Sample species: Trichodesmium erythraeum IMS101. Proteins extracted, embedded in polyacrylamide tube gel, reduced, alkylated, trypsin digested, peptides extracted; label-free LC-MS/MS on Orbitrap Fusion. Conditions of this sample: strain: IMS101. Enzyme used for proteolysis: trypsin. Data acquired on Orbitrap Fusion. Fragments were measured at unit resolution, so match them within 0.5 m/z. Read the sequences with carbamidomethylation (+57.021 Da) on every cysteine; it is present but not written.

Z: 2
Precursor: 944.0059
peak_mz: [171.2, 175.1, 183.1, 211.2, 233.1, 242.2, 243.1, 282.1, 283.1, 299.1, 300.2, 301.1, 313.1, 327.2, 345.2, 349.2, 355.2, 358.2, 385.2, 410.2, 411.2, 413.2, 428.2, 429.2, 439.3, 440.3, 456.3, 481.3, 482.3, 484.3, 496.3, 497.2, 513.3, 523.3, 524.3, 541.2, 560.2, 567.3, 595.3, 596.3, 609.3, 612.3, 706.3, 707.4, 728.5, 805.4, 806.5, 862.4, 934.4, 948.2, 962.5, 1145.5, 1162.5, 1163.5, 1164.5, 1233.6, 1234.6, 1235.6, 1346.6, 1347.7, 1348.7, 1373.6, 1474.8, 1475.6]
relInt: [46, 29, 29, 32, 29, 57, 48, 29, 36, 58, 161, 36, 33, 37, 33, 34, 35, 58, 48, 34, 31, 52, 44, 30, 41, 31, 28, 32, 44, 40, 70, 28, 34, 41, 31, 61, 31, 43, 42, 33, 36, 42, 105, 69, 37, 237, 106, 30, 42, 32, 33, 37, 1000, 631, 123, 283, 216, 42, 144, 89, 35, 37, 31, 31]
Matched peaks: 175.1 y1 +R; 345.2 y3 +VA; 595.3 y5 +SY; 805.4 y7 +PI; 934.4 y8 +E; 1162.5 y10 +PM; 1233.6 y11 +A; 1346.6 y12 +L; 1474.8 y13 +Q; 243.1 b2 +LE; 300.2 b3 +G; 413.2 b4 +L; 541.2 b5 +Q; 327.2 y3-H2O; 1145.5 y10-NH3; 282.1 b3-H2O; 283.1 b3-NH3; 523.3 b5-H2O; 385.2 a4; 513.3 a5; 806.5 y7 13C; 1163.5 y10 13C; 1234.6 y11 13C; 1347.7 y12 13C; 1475.6 y13 13C
Rank 1: LEGLQLAPMEPISYVAR, probability 99%
Mods: none; Bond coverage: 11 of 16; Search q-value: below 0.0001; Protein match: Peptidase S9, prolyl oligopeptidase active site region (Tery_2052, Q113N1); Residues: 350-366; Neutral mass: 1885.997 Da; Order taken from the database: L1-E2, P8-M9, P11-I12, S13-Y14, V15-A16